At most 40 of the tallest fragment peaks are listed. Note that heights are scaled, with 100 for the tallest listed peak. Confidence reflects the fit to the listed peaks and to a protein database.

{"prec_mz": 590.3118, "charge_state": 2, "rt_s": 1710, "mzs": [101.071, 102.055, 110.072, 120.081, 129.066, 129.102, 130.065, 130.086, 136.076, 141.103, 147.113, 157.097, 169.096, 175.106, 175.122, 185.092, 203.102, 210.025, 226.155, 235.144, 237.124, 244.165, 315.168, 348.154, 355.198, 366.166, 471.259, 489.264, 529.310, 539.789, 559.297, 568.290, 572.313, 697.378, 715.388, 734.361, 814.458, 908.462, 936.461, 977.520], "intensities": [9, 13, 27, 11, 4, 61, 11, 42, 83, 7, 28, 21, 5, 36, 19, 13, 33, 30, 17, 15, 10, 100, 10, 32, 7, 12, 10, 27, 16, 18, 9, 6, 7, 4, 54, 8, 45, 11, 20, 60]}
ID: TTYVWREPK, 0.99
PTMs: none | Chemical formula: C55H82N14O15 | Calculated mass: 1178.6084 Da | Mass error: +0.5 ppm | Backbone bonds with an ion: 7 of 8 | Source protein: Endosome/lysosome-associated apoptosis and autophagy regulator 1 (ELAPOR1, Q6UXG2) | Position in protein: 878-886 | Taxon: Homo sapiens | Stretches of unproven order: R6-E7
Matched peaks: imm. E (102.055), y1-H2O (129.102), y1-NH3 (130.086), imm. Y (136.076), y1 (147.113), a2 (175.106), b2-H2O (185.092), b2 (203.102), y2-H2O (226.155), y2 (244.165), b3-H2O (348.154), y3-H2O (355.198), b3 (366.166), y7^2+ (489.264), y4 (529.310), y8^2+ (539.789), y5-H2O (697.378), y5 (715.388), y6 (814.458), a7 (908.462), b7 (936.461), y7 (977.520)

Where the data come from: Sampled organism(s): Homo sapiens. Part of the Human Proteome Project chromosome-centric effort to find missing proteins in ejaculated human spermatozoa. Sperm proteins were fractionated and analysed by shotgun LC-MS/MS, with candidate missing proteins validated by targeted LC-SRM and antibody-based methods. Digestion protease: trypsin. These are HCD spectra.